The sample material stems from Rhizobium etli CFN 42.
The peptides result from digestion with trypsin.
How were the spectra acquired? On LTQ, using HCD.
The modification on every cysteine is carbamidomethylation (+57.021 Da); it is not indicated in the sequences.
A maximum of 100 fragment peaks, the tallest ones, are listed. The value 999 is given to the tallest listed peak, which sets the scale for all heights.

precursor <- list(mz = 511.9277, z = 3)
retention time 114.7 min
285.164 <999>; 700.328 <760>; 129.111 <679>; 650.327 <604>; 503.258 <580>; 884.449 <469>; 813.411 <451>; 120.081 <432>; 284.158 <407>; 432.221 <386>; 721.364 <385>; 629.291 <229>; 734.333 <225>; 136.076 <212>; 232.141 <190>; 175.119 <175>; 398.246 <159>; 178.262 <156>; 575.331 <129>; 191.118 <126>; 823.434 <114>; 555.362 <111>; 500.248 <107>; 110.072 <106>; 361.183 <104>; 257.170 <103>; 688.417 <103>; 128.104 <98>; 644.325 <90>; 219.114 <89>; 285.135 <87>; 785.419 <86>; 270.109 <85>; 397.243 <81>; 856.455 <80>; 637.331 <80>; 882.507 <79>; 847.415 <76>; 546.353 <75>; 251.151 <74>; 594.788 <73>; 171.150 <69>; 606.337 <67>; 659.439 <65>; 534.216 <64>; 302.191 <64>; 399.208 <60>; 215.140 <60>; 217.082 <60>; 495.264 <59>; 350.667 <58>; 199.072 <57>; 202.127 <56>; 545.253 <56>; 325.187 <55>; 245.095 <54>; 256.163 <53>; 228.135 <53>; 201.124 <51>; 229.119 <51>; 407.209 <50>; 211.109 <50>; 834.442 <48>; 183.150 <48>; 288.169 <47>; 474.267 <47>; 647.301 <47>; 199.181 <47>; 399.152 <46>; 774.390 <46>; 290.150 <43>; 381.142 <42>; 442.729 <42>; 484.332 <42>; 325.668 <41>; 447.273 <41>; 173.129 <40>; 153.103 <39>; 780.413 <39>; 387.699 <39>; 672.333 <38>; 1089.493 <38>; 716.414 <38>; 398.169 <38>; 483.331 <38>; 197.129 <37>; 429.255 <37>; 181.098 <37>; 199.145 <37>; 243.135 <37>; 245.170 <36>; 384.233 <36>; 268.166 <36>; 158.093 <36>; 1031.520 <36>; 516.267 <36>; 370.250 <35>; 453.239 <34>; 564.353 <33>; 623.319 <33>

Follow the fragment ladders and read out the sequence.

The precursor ion (m/z 511.9277, charge 3+) has a neutral mass of 1532.761 Da.

The y ions, taken from the C-terminus, build up from water plus a proton (19.018):
y1 175.119: +156.101 = R
y2 232.141: +57.022 = G
y3 361.183: +129.042 = E
y4 432.221: +71.038 = A
y5 503.258: +71.037 = A
y6 650.327: +147.069 = F
y7 721.364: +71.037 = A
y8 834.442: +113.078 = L/I
From the end of the y ladder to the whole peptide (MH+): 699.33 = an open gap

Reading the b ions from the N-terminus, with a proton (1.007) as the start:
b 500.248: +499.241 = an open gap
b 629.291: +129.043 = E
b 700.328: +71.037 = A
b 813.411: +113.083 = L/I
b 884.449: +71.038 = A
b 1031.520: +147.071 = F

Result: {499.241}EALAFAAEGR, incomplete where a mass is shown. Read L as L or I.

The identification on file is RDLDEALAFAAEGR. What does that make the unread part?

The gap of 499.241 is RDLD, calculated 499.239.
Whole peptide: calculated 1532.758 Da, measured 1532.761.

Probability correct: 99%
Matched peaks:
120.081,F immonium
158.093,y(1)-NH3
175.119,y(1)
181.098,y(3)++
191.118,int. AF-CO
201.124,int. DL-CO
219.114,int. AF
229.119,int. DL
232.141,y(2)
290.150,int. AFA
325.668,y(6)++
350.667,b(6)++
361.183,y(3)
407.209,b(7)++
432.221,y(4)
442.729,b(8)++
500.248,b(4)
503.258,y(5)
516.267,b(9)++
629.291,b(5)
650.327,y(6)
672.333,a(6)
700.328,b(6)
721.364,y(7)
785.419,a(7)
813.411,b(7)
834.442,y(8)
856.455,a(8)
884.449,b(8)
1031.520,b(9)